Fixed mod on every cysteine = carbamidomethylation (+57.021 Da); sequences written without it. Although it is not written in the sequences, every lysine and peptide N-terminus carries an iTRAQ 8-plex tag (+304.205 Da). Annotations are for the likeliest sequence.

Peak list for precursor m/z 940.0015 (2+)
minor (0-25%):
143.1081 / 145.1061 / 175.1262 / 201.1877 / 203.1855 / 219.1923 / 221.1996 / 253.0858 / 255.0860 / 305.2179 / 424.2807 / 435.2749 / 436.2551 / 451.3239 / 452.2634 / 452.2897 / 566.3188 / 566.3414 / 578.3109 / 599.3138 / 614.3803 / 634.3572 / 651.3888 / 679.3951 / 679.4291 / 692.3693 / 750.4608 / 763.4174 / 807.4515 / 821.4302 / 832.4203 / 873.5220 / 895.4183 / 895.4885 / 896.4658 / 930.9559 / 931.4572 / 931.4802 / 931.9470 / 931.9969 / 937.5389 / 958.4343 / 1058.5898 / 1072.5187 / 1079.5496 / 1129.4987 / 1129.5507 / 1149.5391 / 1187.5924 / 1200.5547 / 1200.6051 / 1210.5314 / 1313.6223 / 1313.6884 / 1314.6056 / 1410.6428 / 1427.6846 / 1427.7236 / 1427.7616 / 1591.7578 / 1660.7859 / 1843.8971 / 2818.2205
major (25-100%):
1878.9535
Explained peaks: 435.2749 is y3 +FLR | 692.3693 is y5 +QE | 821.4302 is y6 +E | 1072.5187 is y8 +NH | 1129.5507 is y9 +G | 1200.5547 is y10 +A | 1313.6223 is y11 +L | 1427.6846 is y12 +N | 452.2897 is b1 +F | 566.3188 is b2 +N | 679.3951 is b3 +L | 807.4515 is b5 +AG | 1187.5924 is b8 +NHE | 1591.7578 is b11 +QEF | 1410.6428 is y12-NH3 | 424.2807 is a1 | 931.4802 is parent-NH3++ | 1878.9535 is parent
Call: FNLAGNHEQEFLR - 99%
Modified residues: only the fixed ones; Order taken from the database: N6-H7, Q9-E10, L12-R13

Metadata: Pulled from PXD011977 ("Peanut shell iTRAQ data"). Sample from Arachis hypogaea. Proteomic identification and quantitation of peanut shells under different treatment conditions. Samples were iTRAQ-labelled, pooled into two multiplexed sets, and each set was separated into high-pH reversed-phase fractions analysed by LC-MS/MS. Recorded for this sample: run type: fraction series; material: shell; extract: high-pH reversed-phase peptide fraction; itraq channels: mixed treatment conditions. Proteolysis: trypsin. These spectra were measured on TripleTOF 5600.